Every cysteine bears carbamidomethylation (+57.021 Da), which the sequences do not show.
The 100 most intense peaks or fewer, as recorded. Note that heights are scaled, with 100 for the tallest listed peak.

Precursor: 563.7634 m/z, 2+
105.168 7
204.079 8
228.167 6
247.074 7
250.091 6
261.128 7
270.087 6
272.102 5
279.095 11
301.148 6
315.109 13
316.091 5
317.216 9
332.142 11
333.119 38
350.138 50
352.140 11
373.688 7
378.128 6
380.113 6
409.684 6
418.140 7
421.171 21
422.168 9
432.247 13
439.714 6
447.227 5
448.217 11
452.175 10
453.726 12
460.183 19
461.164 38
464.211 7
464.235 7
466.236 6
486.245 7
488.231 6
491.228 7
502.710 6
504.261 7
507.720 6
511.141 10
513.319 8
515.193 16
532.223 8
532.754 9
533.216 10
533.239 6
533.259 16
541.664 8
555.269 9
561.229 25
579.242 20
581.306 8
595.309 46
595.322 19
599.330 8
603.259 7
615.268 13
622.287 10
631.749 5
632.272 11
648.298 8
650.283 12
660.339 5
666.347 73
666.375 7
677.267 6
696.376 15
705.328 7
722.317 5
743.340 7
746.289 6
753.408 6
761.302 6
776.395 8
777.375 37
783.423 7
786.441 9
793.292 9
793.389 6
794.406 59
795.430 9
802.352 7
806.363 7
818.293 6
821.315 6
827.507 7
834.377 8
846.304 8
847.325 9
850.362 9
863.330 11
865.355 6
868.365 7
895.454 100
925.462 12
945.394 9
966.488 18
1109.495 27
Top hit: CATQAYDAVK
Confidence in the match: very strong
PTMs: only the fixed ones; Chemical formula: C47H75N13O17S; Monoisotopic mass: 1125.5125 Da; Explained intensity: 44%; Bond coverage: 7 of 9; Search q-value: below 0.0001; Order not shown by the fragments: A8-K10
Fragment matches: 204.08: a2 | 315.11: b3-H2O | 317.22: y3 | 333.12: b3 | 350.14: internal AYD | 421.17: internal AYDA | 432.25: y4 | 439.71: y8-NH3 2+ | 464.21: internal TQAY | 515.19: b5-NH3 | 532.22: b5 | 595.31: y5 | 666.35: y6 | 677.27: b6-H2O | 776.40: y7-H2O | 777.38: y7-NH3 | 793.29: b7-NH3 | 794.41: y7 | 863.33: b8-H2O | 895.45: y8 | 966.49: y9

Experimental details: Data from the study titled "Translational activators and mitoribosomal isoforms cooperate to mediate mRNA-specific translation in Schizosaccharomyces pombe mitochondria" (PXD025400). Organism: Schizosaccharomyces pombe 927. The study identifies translational activators (Cbp7, Cbp8) and partners controlling Cytb and Cox1 synthesis in fission yeast mitochondria. cMyc-tagged Cbp7, Mrh5 and Ppr4 were immunoprecipitated from mitochondrial extracts, with an untagged wild type as control, and co-purifying proteins were identified by LC-MS/MS. Sample details: material: mitochondria; extract: anti-cMyc immunoprecipitate. The proteins had been digested by trypsin. Measurements were performed with timsTOF Pro as the instrument.